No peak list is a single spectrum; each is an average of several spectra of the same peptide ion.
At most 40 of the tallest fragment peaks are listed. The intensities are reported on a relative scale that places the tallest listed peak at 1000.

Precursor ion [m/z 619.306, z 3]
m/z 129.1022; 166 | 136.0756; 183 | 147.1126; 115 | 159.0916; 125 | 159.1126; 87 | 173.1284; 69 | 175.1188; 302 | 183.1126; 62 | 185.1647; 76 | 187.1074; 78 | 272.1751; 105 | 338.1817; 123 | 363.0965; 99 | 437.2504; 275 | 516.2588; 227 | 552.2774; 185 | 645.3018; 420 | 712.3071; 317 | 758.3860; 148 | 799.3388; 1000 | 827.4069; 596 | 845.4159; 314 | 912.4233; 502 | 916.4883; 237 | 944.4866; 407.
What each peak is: y(6) = 799.34, b(7)-H2O = 827.41, y(7) = 912.42, b(5) = 645.30, b(8) = 944.49, y(5) = 712.31, b(7) = 845.42, y(1) = 175.12, y(3) = 437.25, a(8) = 916.49, b(4) = 516.26, y(4) = 552.28, imm Y = 136.08, b(6) = 758.39, y(2) = 338.18, int(SC[+57.0215]D) = 363.10, int(SV-CO) = 159.11, int(SV) = 187.11
Suggested sequence: RIMDELSVISC[+57.0215]DVYR
Assignment confidence: near certain, 99%
Chemical formula: C78H130N22O26S2 | Bond coverage: 11 of 14 | Protein match: Phosphoenolpyruvate carboxylase (ppc, P00864) | Organism: Escherichia coli | Stretches of unproven order: R1-D4

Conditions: Sample from Escherichia coli. Fragmented by HCD.